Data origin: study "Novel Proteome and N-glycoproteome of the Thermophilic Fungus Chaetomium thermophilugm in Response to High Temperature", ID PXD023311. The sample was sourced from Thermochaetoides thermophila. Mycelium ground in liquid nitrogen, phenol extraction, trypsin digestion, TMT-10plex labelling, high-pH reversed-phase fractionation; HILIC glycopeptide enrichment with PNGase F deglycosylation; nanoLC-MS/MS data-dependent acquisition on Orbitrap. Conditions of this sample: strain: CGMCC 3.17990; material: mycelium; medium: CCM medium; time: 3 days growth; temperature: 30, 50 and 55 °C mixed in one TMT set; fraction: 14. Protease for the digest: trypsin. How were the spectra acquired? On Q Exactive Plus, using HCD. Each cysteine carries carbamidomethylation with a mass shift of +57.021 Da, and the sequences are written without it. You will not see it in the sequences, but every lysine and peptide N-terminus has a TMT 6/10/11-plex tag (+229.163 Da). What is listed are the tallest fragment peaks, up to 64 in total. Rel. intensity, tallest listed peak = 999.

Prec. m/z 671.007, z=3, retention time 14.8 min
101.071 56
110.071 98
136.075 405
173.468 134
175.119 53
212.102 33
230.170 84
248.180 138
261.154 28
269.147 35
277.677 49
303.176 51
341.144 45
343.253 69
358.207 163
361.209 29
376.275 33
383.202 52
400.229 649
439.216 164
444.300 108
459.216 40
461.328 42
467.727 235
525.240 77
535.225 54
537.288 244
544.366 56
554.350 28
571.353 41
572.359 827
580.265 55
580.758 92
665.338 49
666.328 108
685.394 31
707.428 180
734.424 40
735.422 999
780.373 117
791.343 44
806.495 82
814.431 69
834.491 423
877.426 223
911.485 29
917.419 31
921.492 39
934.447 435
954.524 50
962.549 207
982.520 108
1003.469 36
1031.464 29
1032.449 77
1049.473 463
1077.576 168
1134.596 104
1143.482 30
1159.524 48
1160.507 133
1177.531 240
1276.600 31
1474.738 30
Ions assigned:
m/z 175.119: y1 +R
m/z 303.176: y3 +GA
m/z 400.229: y4 +P
m/z 537.288: y5 +H
m/z 269.147: y5^2
m/z 666.328: y6 +E
m/z 780.373: y7 +N
m/z 877.426: y8 +P
m/z 439.216: y8^2
m/z 934.447: y9 +G
m/z 467.727: y9^2
m/z 1049.473: y10 +N[+0.9840]
m/z 525.240: y10^2
m/z 1177.531: y11 +Q
m/z 1276.600: y12 +V
m/z 343.253: b1 +L
m/z 444.300: b2 +T
m/z 572.359: b3 +Q
m/z 735.422: b4 +Y
m/z 834.491: b5 +V
m/z 962.549: b6 +Q
m/z 1077.576: b7 +N[+0.9840]
m/z 1134.596: b8 +G
m/z 1474.738: b11 +PNE
m/z 383.202: y4-17
m/z 917.419: y9-17
m/z 459.216: y9-17^2
m/z 1031.464: y10-18
m/z 1032.449: y10-17
m/z 1159.524: y11-18
m/z 1160.507: y11-17
m/z 580.265: y11-18^2
m/z 580.758: y11-17^2
m/z 554.350: b3-18
m/z 544.366: a3
m/z 707.428: a4
m/z 806.495: a5
m/z 665.338: prec-17^3
m/z 212.102: internal-PN
m/z 341.144: internal-PNE
m/z 101.071: imm Q
m/z 110.071: imm H
m/z 136.075: imm Y
m/z 230.170: whole tag
Candidate sequences:
  LTQYVQN[+0.9840]GPNEHPGAR (confidence 99%)
Molecular formula: C84[13C]4H136N25[15N]O28; Monoisotopic mass: 2010.0122 Da; Cleavages seen: 14 of 15; Source protein: DNA-directed RNA polymerase subunit (CTHT_0058480, G0SCU7); Residues: 403-418; Protein's organism: Chaetomium thermophilum